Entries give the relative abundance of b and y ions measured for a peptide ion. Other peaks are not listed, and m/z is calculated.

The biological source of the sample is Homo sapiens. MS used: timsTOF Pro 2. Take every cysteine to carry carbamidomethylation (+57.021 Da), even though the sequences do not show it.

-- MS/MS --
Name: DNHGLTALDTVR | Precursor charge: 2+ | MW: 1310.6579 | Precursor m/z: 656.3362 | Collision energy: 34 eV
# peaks
Masse 274.187 Int. 0.500 (y2)
Masse 367.136 Int. 0.708 (b3)
Masse 375.235 Int. 0.821 (y3)
Masse 424.158 Int. 0.632 (b4)
Masse 490.262 Int. 0.198 (y4)
Masse 537.242 Int. 0.868 (b5)
Masse 603.346 Int. 0.462 (y5)
Masse 638.289 Int. 0.255 (b6)
Masse 674.383 Int. 0.651 (y6)
Masse 775.431 Int. 1.000 (y7)
Masse 822.410 Int. 0.123 (b8)
Masse 888.515 Int. 0.094 (y8)
Masse 937.437 Int. 0.255 (b9)
Masse 945.536 Int. 0.915 (y9)

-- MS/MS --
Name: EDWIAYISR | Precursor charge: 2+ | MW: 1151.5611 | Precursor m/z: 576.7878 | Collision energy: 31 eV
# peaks
Masse 375.235 Int. 0.532 (y3)
Masse 431.156 Int. 0.637 (b3)
Masse 538.298 Int. 0.386 (y4)
Masse 544.240 Int. 0.088 (b4)
Masse 609.336 Int. 1.000 (y5)
Masse 615.277 Int. 0.193 (b5)
Masse 722.420 Int. 0.784 (y6)

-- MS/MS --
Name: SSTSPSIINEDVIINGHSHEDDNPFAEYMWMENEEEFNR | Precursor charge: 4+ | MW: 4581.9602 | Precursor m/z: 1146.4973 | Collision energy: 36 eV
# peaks
Masse 276.119 Int. 0.742 (b3)
Masse 289.162 Int. 0.939 (y2)
Masse 363.151 Int. 1.000 (b4)
Masse 436.230 Int. 0.394 (y3)
Masse 460.204 Int. 0.712 (b5)
Masse 565.273 Int. 0.439 (y4)
Masse 599.246 Int. 0.682 (y9++)
Masse 660.320 Int. 0.379 (b7)
Masse 692.285 Int. 0.424 (y10++)
Masse 694.315 Int. 0.318 (y5)
Masse 773.404 Int. 0.742 (b8)
Masse 823.358 Int. 0.182 (y6)
Masse 937.401 Int. 0.318 (y7)
Masse 1066.444 Int. 0.167 (y8)
Masse 1174.536 Int. 0.151 (b22++)
Masse 1197.484 Int. 0.167 (y9)
Masse 1233.486 Int. 0.151 (y19++)
Masse 1383.563 Int. 0.197 (y10)

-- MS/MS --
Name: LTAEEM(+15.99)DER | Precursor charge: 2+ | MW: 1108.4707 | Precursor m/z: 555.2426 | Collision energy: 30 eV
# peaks
Masse 286.176 Int. 0.546 (b3)
Masse 304.162 Int. 0.814 (y2)
Masse 419.188 Int. 0.340 (y3)
Masse 544.261 Int. 0.474 (b5)
Masse 566.224 Int. 0.299 (y4)
Masse 695.266 Int. 0.381 (y5)
Masse 806.324 Int. 0.103 (b7)
Masse 824.309 Int. 0.258 (y6)
Masse 895.346 Int. 1.000 (y7)
Masse 996.394 Int. 0.402 (y8)

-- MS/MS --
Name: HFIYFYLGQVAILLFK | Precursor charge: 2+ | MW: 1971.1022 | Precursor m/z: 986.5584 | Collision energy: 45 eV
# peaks
Masse 285.135 Int. 0.854 (b2)
Masse 398.219 Int. 0.268 (b3)
Masse 520.349 Int. 0.342 (y4)
Masse 561.282 Int. 0.610 (b4)
Masse 633.433 Int. 0.659 (y5)
Masse 704.471 Int. 0.659 (y6)
Masse 708.350 Int. 0.561 (b5)
Masse 871.414 Int. 1.000 (b6)

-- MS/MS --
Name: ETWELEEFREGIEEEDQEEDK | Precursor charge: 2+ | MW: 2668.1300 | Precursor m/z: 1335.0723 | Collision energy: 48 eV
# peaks
Masse 262.140 Int. 1.000 (y2)
Masse 648.284 Int. 0.958 (y5)
Masse 763.310 Int. 0.729 (y6)
Masse 788.346 Int. 0.500 (b6)
Masse 892.353 Int. 0.271 (y7)
Masse 1150.438 Int. 0.542 (y9)

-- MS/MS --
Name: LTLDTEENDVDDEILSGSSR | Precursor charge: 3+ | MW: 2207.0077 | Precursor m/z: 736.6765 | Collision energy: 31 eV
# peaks
Masse 215.139 Int. 0.577 (b2)
Masse 262.151 Int. 1.000 (y2)
Masse 328.223 Int. 0.615 (b3)
Masse 940.903 Int. 0.795 (y17++)
Masse 997.445 Int. 0.833 (y18++)
Masse 1047.969 Int. 0.551 (y19++)

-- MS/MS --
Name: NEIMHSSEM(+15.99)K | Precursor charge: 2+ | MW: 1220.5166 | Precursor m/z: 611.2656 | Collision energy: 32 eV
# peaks
Masse 244.093 Int. 1.000 (b2)
Masse 294.148 Int. 0.419 (y2)
Masse 357.177 Int. 0.287 (b3)
Masse 488.217 Int. 0.184 (b4)
Masse 510.223 Int. 0.265 (y4)
Masse 597.255 Int. 0.353 (y5)
Masse 625.276 Int. 0.184 (b5)
Masse 734.314 Int. 0.382 (y6)
Masse 865.354 Int. 0.198 (y7)
Masse 928.383 Int. 0.074 (b8)
Masse 978.438 Int. 0.088 (y8)
Masse 1075.418 Int. 0.191 (b9)

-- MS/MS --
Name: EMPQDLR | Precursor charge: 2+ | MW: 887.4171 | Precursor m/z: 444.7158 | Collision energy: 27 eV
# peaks
Masse 261.090 Int. 0.096 (b2)
Masse 288.203 Int. 0.470 (y2)
Masse 403.230 Int. 0.211 (y3)
Masse 531.289 Int. 0.283 (y4)
Masse 628.341 Int. 1.000 (y5)
Masse 759.382 Int. 0.126 (y6)

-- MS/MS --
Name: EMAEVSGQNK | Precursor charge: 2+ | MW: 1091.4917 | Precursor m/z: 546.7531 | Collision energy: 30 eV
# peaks
Masse 261.156 Int. 1.000 (y2)
Masse 332.127 Int. 0.500 (b3)
Masse 446.236 Int. 0.929 (y4)
Masse 461.170 Int. 0.548 (b4)
Masse 533.268 Int. 0.238 (y5)
Masse 632.336 Int. 0.548 (y6)
Masse 761.379 Int. 1.000 (y7)
Masse 832.351 Int. 1.000 (b8)
Masse 832.416 Int. 0.714 (y8)

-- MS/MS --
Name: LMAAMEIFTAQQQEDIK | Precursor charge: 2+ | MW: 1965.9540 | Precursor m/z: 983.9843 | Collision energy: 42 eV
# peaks
Masse 245.132 Int. 0.647 (b2)
Masse 316.169 Int. 1.000 (b3)
Masse 375.224 Int. 0.294 (y3)
Masse 387.206 Int. 0.485 (b4)
Masse 504.266 Int. 0.544 (y4)
Masse 518.247 Int. 0.662 (b5)
Masse 632.325 Int. 0.368 (y5)
Masse 647.289 Int. 0.985 (b6)
Masse 760.373 Int. 0.809 (b7)
Masse 760.384 Int. 0.456 (y6)
Masse 888.442 Int. 0.147 (y7)
Masse 907.442 Int. 0.191 (b8)
Masse 959.479 Int. 0.382 (y8)
Masse 1008.489 Int. 0.588 (b9)
Masse 1060.527 Int. 0.588 (y9)
Masse 1207.585 Int. 0.147 (b11)
Masse 1207.595 Int. 0.353 (y10)
Masse 1320.679 Int. 0.147 (y11)
Masse 1449.722 Int. 0.456 (y12)